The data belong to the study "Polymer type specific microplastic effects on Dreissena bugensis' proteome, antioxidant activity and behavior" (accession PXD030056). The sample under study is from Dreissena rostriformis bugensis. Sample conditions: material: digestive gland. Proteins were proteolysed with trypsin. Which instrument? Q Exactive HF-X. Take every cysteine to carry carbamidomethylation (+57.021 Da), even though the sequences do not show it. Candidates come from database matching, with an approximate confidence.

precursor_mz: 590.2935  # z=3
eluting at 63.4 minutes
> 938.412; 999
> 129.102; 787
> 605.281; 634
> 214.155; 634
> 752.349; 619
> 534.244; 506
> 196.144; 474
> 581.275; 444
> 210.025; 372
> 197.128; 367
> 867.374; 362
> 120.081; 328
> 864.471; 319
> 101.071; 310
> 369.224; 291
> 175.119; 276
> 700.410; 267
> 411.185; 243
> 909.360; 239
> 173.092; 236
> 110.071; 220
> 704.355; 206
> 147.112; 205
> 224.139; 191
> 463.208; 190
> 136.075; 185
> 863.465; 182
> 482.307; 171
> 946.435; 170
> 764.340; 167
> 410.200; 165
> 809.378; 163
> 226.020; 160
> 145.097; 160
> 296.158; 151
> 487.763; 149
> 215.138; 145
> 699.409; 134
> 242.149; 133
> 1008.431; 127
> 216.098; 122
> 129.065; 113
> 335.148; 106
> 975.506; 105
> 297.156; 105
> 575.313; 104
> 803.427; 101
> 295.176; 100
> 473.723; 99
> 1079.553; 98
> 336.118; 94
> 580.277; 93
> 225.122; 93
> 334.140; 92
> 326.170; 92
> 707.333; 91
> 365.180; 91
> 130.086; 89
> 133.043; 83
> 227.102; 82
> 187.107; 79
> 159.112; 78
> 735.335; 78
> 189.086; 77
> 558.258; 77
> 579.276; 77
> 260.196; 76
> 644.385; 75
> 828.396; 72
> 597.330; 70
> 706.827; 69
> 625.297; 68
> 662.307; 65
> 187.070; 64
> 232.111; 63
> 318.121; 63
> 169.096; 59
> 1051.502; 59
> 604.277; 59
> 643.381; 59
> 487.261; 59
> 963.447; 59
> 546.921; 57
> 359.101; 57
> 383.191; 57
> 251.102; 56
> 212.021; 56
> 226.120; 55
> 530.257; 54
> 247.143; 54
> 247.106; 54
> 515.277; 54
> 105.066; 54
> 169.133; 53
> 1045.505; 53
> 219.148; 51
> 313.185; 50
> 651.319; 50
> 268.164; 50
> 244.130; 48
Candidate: IKDYGFVHFEDRDK
Match confidence: probable
Other candidates: none
PTMs: none; Molecular formula: C81H117N21O24; Share of listed intensity explained: 17%; Bond coverage: 9 of 13; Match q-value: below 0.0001; Order not fixed by the main ion series: G5-F6, E10-D13
Fragment matches: 110.071 [immonium H], 120.081 [immonium F], 129.102 [y1-18], 130.086 [y1-17], 136.075 [immonium Y], 147.112 [y1], 244.130 [y2-18], 473.723 [y7^2+], 625.297 [y10^2+], 662.307 [y5], 706.827 [y11^2+], 707.333 [b6-17], 764.340 [y12^2+], 809.378 [y6], 828.396 [y13^2+], 946.435 [y7], 1045.505 [y8]
Probably co-isolated: QIADFAAQCR, charge 2, m/z 590.28; its peaks: 175.119 [y1], 242.149 [b2], 313.185 [b3], 335.148 [y2], 463.208 [y3], 534.244 [y4], 605.281 [y5], 752.349 [y6], 867.374 [y7], 938.412 [y8], 1051.502 [y9]